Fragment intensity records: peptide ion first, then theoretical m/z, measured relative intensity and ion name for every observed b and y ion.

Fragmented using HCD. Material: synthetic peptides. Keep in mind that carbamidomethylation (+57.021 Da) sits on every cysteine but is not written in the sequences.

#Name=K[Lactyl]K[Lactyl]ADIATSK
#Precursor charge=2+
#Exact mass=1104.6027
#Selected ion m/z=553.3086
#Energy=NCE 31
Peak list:
147.11,"411" [y1];
234.14,"378" [y2];
260.16,"7" [y5++];
294.16,"130" [b4++];
335.19,"270" [y3];
386.22,"74" [b6++];
401.24,"371" [b2];
406.23,"239" [y4];
453.25,"43" [y8++];
472.28,"165" [b3];
480.26,"6" [b8++];
519.31,"208" [y5];
587.30,"283" [b4];
634.34,"201" [y6];
700.39,"93" [b5];
705.38,"999" [y7];
771.42,"87" [b6];
872.47,"31" [b7];
905.49,"295" [y8]

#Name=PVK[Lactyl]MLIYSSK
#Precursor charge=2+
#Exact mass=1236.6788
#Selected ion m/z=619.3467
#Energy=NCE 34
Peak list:
147.11,"495" [y1];
197.13,"500" [b2];
234.14,"329" [y2];
321.18,"378" [y3];
397.24,"729" [b3];
484.24,"680" [y4];
528.29,"298" [b4];
546.29,"176" [b9++];
597.32,"315" [y5];
641.37,"385" [b5];
710.41,"390" [y6];
754.45,"147" [b6];
841.45,"693" [y7];
1041.56,"999" [y8];
1140.63,"425" [y9]

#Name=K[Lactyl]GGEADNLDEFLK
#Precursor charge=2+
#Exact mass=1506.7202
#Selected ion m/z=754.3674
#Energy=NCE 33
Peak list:
147.11,"664" [y1];
258.14,"373" [b2];
260.20,"169" [y2];
315.17,"621" [b3];
444.21,"199" [b4];
536.31,"245" [y4];
651.33,"242" [y5];
764.42,"205" [y6];
878.46,"312" [y7];
993.49,"421" [y8];
1064.53,"558" [y9];
1250.59,"999" [y11];
1307.61,"691" [y12]

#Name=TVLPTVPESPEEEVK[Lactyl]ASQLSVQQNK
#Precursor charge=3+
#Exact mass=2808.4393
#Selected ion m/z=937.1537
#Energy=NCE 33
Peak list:
147.11,"533" [y1];
201.12,"980" [b2];
261.16,"271" [y2];
314.21,"295" [b3];
389.21,"252" [y3];
411.26,"99" [b4];
517.27,"575" [y4];
611.38,"285" [b6];
616.34,"315" [y5];
703.37,"860" [y6];
816.46,"584" [y7];
944.52,"105" [y8];
997.50,"155" [b18++];
1031.55,"999" [y9];
1100.04,"110" [y19++];
1102.59,"822" [y10];
1302.70,"342" [y11];
1401.77,"91" [y12]

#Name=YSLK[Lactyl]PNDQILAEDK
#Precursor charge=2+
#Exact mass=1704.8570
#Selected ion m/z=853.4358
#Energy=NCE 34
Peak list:
147.11,"86" [y1];
251.10,"137" [b2];
262.14,"63" [y2];
462.22,"102" [y4];
571.79,"60" [y10++];
575.30,"149" [y5];
688.39,"78" [y6];
931.47,"50" [y8];
1045.52,"64" [y9];
1142.57,"999" [y10]